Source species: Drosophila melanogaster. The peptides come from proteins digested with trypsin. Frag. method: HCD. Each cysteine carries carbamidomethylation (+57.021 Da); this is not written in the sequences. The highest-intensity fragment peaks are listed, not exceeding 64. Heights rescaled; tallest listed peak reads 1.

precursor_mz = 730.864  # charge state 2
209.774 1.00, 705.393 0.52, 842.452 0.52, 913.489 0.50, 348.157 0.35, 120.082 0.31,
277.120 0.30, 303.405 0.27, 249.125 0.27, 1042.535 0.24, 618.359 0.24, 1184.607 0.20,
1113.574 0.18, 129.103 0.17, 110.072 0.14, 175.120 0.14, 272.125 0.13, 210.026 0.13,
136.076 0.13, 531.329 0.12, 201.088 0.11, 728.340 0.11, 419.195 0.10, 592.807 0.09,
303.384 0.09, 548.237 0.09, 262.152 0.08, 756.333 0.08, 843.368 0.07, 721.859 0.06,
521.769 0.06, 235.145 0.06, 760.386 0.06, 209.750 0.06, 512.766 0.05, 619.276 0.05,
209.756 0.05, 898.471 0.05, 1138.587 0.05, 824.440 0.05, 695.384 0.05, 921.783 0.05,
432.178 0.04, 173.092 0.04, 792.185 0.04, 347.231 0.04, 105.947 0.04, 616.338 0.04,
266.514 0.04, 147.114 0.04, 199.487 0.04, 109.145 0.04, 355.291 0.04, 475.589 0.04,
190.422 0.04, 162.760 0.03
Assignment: FEAAEAHSSGLVSR, 0.99
Formula: C62H97N19O22; Source protein: Delta(3,5)-Delta(2,4)-dienoyl-CoA isomerase, mitochondrial (Dmel\CG9577, Q9W5W8); Protein's organism: Drosophila melanogaster; Precursor neutral mass: 1459.713 Da
Peaks accounted for:
209.774 1.00 <unassigned>, 705.393 0.52 <y7>, 842.452 0.52 <y8>, 913.489 0.50 <y9>, 348.157 0.35 <b3>, 120.082 0.31 <Imm-F>,
277.120 0.30 <b2>, 303.405 0.27 <unassigned>, 249.125 0.27 <a2>, 1042.535 0.24 <y10>, 618.359 0.24 <y6>, 1184.607 0.20 <y12>,
1113.574 0.18 <y11>, 129.103 0.17 <unassigned>, 110.072 0.14 <Imm-H>, 175.120 0.14 <y1>, 272.125 0.13 <EAA internal>, 210.026 0.13 <unassigned>,
136.076 0.13 <unassigned>, 531.329 0.12 <y5>, 201.088 0.11 <EA internal>, 728.340 0.11 <a7>, 419.195 0.10 <b4>, 592.807 0.09 <y12²⁺>,
303.384 0.09 <unassigned>, 548.237 0.09 <b5>, 262.152 0.08 <y2>, 756.333 0.08 <b7>, 843.368 0.07 <b8>, 721.859 0.06 <precursor-H2O²⁺>,
521.769 0.06 <y10²⁺>, 235.145 0.06 <unassigned>, 760.386 0.06 <unassigned>, 209.750 0.06 <unassigned>, 512.766 0.05 <y10-H2O²⁺>, 619.276 0.05 <b6>,
209.756 0.05 <unassigned>, 898.471 0.05 <unassigned>, 1138.587 0.05 <unassigned>, 824.440 0.05 <y8-H2O>, 695.384 0.05 <unassigned>, 921.783 0.05 <unassigned>,
432.178 0.04 <unassigned>, 173.092 0.04 <EA-CO internal>, 792.185 0.04 <unassigned>, 347.231 0.04 <unassigned>, 105.947 0.04 <unassigned>, 616.338 0.04 <unassigned>,
266.514 0.04 <unassigned>, 147.114 0.04 <unassigned>, 199.487 0.04 <unassigned>, 109.145 0.04 <unassigned>, 355.291 0.04 <unassigned>, 475.589 0.04 <unassigned>,
190.422 0.04 <unassigned>, 162.760 0.03 <unassigned>